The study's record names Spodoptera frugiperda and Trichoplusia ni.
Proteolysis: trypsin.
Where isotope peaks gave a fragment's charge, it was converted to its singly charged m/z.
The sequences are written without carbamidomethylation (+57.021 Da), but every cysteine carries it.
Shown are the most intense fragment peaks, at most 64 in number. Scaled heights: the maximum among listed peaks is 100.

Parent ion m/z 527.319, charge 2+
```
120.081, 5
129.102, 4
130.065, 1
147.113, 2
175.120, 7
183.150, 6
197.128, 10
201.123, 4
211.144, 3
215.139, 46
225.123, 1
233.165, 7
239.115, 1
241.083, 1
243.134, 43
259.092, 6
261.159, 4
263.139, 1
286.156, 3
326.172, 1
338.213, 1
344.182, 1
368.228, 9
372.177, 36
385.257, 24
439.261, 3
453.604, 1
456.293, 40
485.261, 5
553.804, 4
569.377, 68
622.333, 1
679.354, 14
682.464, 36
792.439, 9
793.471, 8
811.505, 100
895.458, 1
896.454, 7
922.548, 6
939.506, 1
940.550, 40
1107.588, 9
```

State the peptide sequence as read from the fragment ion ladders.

Precursor m/z 527.319, charge 2+, neutral mass 1052.623 Da.

In the y series, reading runs from the C-terminus and begins at water plus a proton (19.018):
y1 175.120: +156.102 = R
y3 385.257: +210.137 = a gap that may be L/I + P (this step gives no order)
y4 456.293: +71.036 = A
y5 569.377: +113.084 = L/I
y6 682.464: +113.087 = L/I
y7 811.505: +129.041 = E
y8 940.550: +129.045 = E
Last y ion to MH+: 113.08 = L/I

b series | from N-terminus | start H+ (1.007):
b2 243.134: +242.127 = a gap that may be E + L/I, or K + N (this step gives no order)
b3 372.177: +129.043 = E
b4 485.261: +113.084 = L/I

Reading, N- to C-terminus: LEELLA{210.137}R (unresolved stretches are given as masses). Leu and Ile weigh the same, so both are written L.

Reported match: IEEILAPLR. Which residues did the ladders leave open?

The gap of 210.137 is PL, calculated 210.137.
Whole peptide: calculated 1052.623 Da, measured 1052.623.

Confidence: very likely
Runners-up: LEELLAPIR | long shot
Explained peaks for the leading candidate: 175.120 y1+; 183.150 internal PL-CO; 211.144 internal PL; 215.139 a2+; 225.123 b2-H2O+; 241.083 internal EE-H2O; 243.134 b2+; 259.092 internal EE; 344.182 a3+; 368.228 y3-NH3+; 372.177 b3+; 385.257 y3+; 456.293 y4+; 485.261 b4+; 569.377 y5+; 682.464 y6+; 811.505 y7+; 940.550 y8+